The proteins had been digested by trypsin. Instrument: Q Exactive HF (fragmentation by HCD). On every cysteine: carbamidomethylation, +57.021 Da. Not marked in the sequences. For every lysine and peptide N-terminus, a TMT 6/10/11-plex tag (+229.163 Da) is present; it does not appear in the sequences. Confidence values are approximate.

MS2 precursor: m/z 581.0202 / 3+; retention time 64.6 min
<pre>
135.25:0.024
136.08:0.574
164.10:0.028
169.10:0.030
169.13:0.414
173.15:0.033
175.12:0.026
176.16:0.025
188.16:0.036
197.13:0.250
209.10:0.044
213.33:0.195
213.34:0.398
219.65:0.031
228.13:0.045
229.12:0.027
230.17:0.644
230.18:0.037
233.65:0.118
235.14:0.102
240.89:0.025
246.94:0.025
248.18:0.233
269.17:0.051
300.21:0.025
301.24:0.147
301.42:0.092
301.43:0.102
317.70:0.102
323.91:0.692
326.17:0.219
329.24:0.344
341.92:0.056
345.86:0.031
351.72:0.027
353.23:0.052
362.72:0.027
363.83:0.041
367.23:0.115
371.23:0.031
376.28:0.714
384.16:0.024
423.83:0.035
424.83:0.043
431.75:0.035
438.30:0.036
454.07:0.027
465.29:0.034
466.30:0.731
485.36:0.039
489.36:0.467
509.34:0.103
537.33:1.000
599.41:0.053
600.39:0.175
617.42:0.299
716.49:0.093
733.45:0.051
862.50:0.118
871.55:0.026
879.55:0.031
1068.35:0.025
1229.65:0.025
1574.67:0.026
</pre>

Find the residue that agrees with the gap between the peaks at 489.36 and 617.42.
Observed 128.06, residue mass 128.06, matched to glutamine (Q).

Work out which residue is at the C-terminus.
K (lysine).

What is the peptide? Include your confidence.
VHAPVEYVQIK
Match probability: 0.99

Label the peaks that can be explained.
| m/z | ion |
|---|---|
| 136.08 | Y immonium |
| 169.10 | internal AP |
| 169.13 | internal PV-CO |
| 197.13 | internal PV |
| 209.10 | internal HA |
| 228.13 | internal VQ |
| 229.12 | internal VE |
| 230.17 | whole tag |
| 233.65 | b2(2+) |
| 269.17 | b3(2+) |
| 301.24 | a1 |
| 317.70 | b4(2+) |
| 326.17 | internal PVE |
| 329.24 | b1 |
| 367.23 | b5(2+) |
| 376.28 | y1 |
| 431.75 | b6(2+) |
| 438.30 | a2 |
| 466.30 | b2 |
| 489.36 | y2 |
| 509.34 | a3 |
| 537.33 | b3 |
| 599.41 | y3-H2O |
| 600.39 | y3-NH3 |
| 617.42 | y3 |
| 716.49 | y4 |
| 733.45 | b5 |
| 862.50 | b6 |
| 879.55 | y5 |

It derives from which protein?
Putative gag-pol protein (gag-pol, A0A346I7J8), residues 218 to 228 (shared; other genes: 1).

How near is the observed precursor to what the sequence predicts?
The theoretical value, m/z 581.0186, yields a relative error of +2.7 ppm.

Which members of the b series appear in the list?
b1, b2, b3, b4, b5 and b6.

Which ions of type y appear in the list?
y1, y2, y3, y4 and y5.